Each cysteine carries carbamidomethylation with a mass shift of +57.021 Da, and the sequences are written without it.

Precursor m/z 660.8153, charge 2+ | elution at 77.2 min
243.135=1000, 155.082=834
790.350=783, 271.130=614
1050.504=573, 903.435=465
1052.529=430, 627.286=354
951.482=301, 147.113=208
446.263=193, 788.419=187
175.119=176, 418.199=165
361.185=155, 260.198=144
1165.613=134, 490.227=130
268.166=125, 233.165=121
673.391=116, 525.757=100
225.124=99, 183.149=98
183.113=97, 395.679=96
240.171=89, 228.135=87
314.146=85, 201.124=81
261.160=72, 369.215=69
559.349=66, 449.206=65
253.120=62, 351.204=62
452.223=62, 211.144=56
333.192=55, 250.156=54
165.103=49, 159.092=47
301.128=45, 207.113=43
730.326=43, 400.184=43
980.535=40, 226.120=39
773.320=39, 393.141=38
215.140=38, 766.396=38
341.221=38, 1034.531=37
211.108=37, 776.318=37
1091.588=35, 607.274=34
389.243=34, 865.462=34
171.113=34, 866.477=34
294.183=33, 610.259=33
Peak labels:
y1 175.12
y3 361.19
y4 490.23
y5 627.29
y5^2+ 314.15
y6 790.35
y6^2+ 395.68
y7 903.44
y7^2+ 452.22
y8 1050.50
y8^2+ 525.76
b2 271.13
b3 418.20
y5-NH3 610.26
y6-NH3 773.32
b2-H2O 253.12
b3-H2O 400.18
a2 243.14
int. IF-CO 233.17
int. IF 261.16
Best hit: (ac)-DIFIYHEGER
Estimated probability: 25%
Close rivals: anything else [75%]
Measured neutral mass: 1319.616 Da

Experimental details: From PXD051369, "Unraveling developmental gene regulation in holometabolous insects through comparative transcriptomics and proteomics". Sample from Bombyx mori. The peptides result from digestion with trypsin. Which instrument and fragmentation? Orbitrap Exploris 480 and HCD.